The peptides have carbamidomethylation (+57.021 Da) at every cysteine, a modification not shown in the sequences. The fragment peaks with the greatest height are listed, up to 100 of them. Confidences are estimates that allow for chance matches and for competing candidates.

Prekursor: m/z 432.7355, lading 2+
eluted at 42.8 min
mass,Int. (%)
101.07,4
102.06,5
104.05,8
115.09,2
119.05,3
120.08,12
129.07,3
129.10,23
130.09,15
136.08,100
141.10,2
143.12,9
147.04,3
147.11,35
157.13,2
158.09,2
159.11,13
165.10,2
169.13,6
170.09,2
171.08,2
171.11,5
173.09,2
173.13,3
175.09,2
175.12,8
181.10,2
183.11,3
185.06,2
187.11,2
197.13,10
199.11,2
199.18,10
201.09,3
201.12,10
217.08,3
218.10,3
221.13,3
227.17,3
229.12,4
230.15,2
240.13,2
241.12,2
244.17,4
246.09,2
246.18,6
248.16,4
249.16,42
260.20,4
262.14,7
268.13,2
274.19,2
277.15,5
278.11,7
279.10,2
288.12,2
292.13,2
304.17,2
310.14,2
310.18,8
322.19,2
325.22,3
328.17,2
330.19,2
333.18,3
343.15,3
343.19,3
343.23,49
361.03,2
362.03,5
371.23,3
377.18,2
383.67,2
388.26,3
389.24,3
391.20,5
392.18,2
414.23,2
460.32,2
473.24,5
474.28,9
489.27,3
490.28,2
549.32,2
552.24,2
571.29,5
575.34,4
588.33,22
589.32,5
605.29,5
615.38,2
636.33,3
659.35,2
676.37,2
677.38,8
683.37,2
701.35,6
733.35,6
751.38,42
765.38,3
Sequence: IYNMPVK
Posterior probability: 99%
Modified residues: none | Calculated mass: 863.4575 Da | Mass error: -1.2 ppm | Bonds covered: 6 of 6 | Measured neutral mass: 863.456 Da | Order not fixed by the main ion series: none
Assignments: 147.11 y1 +K | 246.18 y2 +V | 343.23 y3 +P | 474.28 y4 +M | 588.33 y5 +N | 751.38 y6 +Y | 277.15 b2 +IY | 391.20 b3 +N | 129.10 y1-H2O | 130.09 y1-NH3 | 325.22 y3-H2O | 571.29 y5-NH3 | 249.16 a2 | 169.13 internal-PV-CO | 197.13 internal-PV | 218.10 internal-NM-CO | 246.09 internal-NM | 278.11 internal-YN | 328.17 internal-MPV | 343.15 internal-NMP | 104.05 immonium M | 136.08 immonium Y

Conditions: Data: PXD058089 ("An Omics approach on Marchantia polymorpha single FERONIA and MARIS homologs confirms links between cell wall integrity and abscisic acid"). Source species: Marchantia polymorpha. Conditions of this sample: run type: fraction series; material: thallus with rhizoids; pooled conditions: Tak-1, Tak-2, Mpfer-1, Mpmri-1; extract: strong cation exchange fractionation; fraction: SCX fraction 5. Proteins were digested with trypsin. Spectra from Q Exactive Plus, fragmentation method HCD.